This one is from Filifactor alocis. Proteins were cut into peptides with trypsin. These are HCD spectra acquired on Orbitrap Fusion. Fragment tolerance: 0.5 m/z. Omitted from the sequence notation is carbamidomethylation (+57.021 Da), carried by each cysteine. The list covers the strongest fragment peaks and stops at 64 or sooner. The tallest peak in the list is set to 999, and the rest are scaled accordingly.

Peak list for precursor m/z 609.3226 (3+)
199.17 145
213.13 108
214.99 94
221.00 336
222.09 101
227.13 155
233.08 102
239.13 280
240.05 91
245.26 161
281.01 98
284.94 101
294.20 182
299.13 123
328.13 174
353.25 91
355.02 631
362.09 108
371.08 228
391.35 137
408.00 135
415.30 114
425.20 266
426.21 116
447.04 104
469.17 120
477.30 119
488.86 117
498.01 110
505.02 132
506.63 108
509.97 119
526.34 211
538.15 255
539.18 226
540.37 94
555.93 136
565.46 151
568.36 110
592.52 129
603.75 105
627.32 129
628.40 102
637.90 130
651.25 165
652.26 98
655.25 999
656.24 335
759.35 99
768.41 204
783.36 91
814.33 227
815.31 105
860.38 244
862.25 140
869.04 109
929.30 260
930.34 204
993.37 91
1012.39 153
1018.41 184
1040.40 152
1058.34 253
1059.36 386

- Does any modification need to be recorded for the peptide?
  No, none to report.

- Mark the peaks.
  294.20 y2+
328.13 b6++
355.02 b3+
425.20 y3+
506.63 b9++
526.34 b5+
538.15 y4+
651.25 y5+
655.25 b6+
656.24 b6+ isotope
768.41 b7+
814.33 y6+
815.31 y6+ isotope
929.30 y7+
1012.39 b9+
1058.34 y8+

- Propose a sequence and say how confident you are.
  VRVGNELEDYLLMFK (prob. 99%)